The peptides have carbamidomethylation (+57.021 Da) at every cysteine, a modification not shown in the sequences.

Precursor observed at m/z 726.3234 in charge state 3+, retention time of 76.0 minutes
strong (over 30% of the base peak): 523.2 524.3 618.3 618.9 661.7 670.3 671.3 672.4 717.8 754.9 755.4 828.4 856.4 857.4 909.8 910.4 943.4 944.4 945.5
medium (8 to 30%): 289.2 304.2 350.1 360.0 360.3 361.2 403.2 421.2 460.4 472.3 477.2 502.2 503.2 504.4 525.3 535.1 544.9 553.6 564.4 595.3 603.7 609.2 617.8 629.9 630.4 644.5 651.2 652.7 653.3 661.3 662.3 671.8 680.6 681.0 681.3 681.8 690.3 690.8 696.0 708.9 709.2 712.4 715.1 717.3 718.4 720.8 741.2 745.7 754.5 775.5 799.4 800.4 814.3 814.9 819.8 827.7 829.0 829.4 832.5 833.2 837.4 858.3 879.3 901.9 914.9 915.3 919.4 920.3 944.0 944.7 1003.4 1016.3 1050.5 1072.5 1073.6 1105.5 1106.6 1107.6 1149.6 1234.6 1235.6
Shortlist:
1. TPAPHVNDSWESGEFYANR [0.99]
Modifications: none | Elemental formula: C96H133N27O32 | Calculated monoisotopic mass: 2175.9610 Da | Precursor mass error: -5.8 ppm | Matched intensity: 27% | Backbone bonds with an ion: 12 of 18 | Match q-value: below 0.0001 | From protein: Adenylyl cyclase-associated protein (AB1Y20_016972, A0AB34ICX8) | Residues: 150-168 | Taxon: Prymnesium parvum | Precursor neutral mass: 2175.948 Da | Residues the ladder does not order: T1-H5, V6-N7, N18-R19
Matched peaks: 670.3 y(5) | 523.2 y(4) | 943.4 y(8) | 856.4 y(7) | 661.7 b(12)++ | 909.8 b(16)++ | 360.3 y(3) | 754.5 b(14)++ | 799.4 y(6) | 617.8 b(11)++ | 289.2 y(2) | 1072.5 y(9) | 919.4 b(9) | 1105.5 b(10) | 629.9 y(10)++ | 832.5 b(8) | 1234.6 b(11) | 837.4 y(14)++ | 717.3 b(7) | 460.4 b(9)++ | 1235.6 b(11) iso1

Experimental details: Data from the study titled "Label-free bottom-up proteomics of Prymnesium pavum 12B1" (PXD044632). Material from Prymnesium parvum was analysed. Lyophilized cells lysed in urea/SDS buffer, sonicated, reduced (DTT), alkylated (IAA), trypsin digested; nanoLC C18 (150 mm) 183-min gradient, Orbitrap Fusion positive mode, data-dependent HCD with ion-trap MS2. The sample: strain: 12B1; material: lyophilized cell pellet; extract: tryptic peptides (urea/SDS lysate). Digestion enzyme: trypsin. Fragment spectra were generated by CID and measured on Orbitrap Fusion. Low-resolution MS/MS; allow 0.5 m/z on fragment masses.